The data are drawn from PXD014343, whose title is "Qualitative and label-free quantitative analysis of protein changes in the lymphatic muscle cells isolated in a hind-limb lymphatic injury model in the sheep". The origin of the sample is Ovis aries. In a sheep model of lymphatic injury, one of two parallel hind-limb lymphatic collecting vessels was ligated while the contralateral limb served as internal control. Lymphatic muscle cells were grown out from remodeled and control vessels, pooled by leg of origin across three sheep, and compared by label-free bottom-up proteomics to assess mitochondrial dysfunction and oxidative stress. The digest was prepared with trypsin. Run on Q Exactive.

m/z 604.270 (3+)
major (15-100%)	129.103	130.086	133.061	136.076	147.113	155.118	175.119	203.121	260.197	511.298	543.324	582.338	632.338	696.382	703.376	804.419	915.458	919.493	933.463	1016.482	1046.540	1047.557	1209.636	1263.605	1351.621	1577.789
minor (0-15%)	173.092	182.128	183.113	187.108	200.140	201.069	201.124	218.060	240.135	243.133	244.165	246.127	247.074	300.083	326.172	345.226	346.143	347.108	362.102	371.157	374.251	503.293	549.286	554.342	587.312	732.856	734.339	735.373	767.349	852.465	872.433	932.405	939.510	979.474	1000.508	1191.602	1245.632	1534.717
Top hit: MDDSVGC[+57.0215]LETAEEAKR
How sure: almost certain
Mods: carbamidomethylation on C7; Backbone bonds with an ion: 11 of 15; Measured neutral mass: 1809.788 Da
What each peak is:
y1 +R	175.119
y3 +AK	374.251
y4 +E	503.293
y5 +E	632.338
y6 +A	703.376
y7 +T	804.419
y8 +E	933.463
y9 +L	1046.540
y11 +GC[+57.0215]	1263.605
b2 +MD	247.074
b3 +D	362.102
y8-18	915.458